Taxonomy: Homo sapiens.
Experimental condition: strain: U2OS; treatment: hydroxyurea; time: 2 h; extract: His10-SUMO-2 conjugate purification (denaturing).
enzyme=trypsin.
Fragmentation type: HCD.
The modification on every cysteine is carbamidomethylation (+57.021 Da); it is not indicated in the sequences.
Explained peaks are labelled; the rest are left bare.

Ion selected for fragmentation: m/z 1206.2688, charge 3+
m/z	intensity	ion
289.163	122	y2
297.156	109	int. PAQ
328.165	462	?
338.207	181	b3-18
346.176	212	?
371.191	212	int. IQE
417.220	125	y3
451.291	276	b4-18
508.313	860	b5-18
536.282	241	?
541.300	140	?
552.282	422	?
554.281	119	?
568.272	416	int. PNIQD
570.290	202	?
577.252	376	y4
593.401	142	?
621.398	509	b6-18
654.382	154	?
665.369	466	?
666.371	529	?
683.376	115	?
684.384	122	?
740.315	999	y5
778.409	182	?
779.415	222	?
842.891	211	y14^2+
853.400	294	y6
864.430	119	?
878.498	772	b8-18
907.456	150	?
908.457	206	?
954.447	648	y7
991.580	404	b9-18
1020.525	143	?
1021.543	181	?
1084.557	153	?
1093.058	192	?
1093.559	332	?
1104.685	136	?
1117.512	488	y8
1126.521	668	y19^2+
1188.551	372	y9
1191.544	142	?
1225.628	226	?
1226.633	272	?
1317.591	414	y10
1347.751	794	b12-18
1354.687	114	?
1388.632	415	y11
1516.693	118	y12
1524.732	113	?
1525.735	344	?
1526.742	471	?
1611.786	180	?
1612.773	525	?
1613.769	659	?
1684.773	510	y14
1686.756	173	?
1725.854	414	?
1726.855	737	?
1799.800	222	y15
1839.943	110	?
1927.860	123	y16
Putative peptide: Q(deam)ILLGIQELLNEPNIQDPAQAEAYTIYCQNR
Est. probability: 80%
Next best: QILLGIQ(deam)ELLNEPNIQDPAQAEAYTIYCQNR [10%]
The fragments leave the site open.
From protein: SUMO-conjugating enzyme UBC9 (UBE2I, P63279)
Position in protein: 111-141
Protein's organism: Homo sapiens
Neutral mass: 3615.785 Da